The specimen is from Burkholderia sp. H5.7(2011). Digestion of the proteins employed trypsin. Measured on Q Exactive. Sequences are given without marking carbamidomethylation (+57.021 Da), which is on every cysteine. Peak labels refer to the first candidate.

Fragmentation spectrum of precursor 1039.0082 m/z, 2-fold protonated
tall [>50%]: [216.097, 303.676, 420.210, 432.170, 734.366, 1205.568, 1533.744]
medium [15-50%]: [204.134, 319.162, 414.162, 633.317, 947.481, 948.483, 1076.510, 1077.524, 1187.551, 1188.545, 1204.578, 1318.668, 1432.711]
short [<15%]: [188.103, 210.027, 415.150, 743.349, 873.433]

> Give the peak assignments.
m/z 188.103: a2
m/z 204.134: y2
m/z 216.097: b2
m/z 319.162: y3
m/z 414.162: b4-H2O
m/z 415.150: b4-NH3
m/z 420.210: y4
m/z 432.170: b4
m/z 633.317: y6
m/z 734.366: y7
m/z 873.433: b8
m/z 947.481: y9
m/z 948.483: y9 M+1
m/z 1076.510: y10
m/z 1187.551: y11-NH3
m/z 1188.545: y11-NH3 M+1
m/z 1204.578: y11

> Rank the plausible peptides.
NTTDITNLQENVTNVTN[Deamidated]GK
Conf.: secure, 99%

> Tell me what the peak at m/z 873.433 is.
m/z 873.433 is identified as b8, representing the first 8 residues (NTTDITNL), charge 1+.